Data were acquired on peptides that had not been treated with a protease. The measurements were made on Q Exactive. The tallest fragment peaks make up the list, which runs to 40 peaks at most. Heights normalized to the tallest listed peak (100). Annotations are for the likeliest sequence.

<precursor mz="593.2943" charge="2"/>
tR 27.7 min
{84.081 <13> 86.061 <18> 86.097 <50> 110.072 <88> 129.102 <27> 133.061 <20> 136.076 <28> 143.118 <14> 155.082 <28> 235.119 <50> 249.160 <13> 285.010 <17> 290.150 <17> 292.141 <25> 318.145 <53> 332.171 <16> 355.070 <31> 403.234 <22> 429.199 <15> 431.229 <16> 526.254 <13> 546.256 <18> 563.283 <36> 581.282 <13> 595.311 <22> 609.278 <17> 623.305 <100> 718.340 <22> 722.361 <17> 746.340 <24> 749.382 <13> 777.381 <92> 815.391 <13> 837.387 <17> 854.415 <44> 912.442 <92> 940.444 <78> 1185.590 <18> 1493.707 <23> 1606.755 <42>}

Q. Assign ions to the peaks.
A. 133.061 y1 +N, 563.283 y5, 854.415 y8 +PGH, 332.171 b3 +PPH, 623.305 b6 +PGH, 777.381 b8 +PG, 940.444 b9 +Y, 546.256 y5-NH3, 837.387 y8-NH3, 595.311 a6, 749.382 a8, 155.082 int. PG, 235.119 int. PH, 292.141 int. HPG, 318.145 int. PGY, 429.199 int. HPGH, 431.229 int. PGYI, 526.254 int. PHPGH, 609.278 int. PGHPGY, 86.097 imm(L/I), 110.072 imm(H), 136.076 imm(Y)

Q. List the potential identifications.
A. PPHPGHPGYIN
Conf.: firm
Alternatives: nothing close

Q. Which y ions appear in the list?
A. y1, y5 and y8.

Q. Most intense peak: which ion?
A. The m/z 623.305 peak is b6, meaning the first 6 residues (PPHPGH), charge 1+.

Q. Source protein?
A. Amelogenin, X isoform (AMELX, Q99217), residues 20 to 30 (not unique: other genes encoding it, 1).

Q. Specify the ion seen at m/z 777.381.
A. m/z 777.381: b8, the first 8 residues (PPHPGHPG), charge 1+.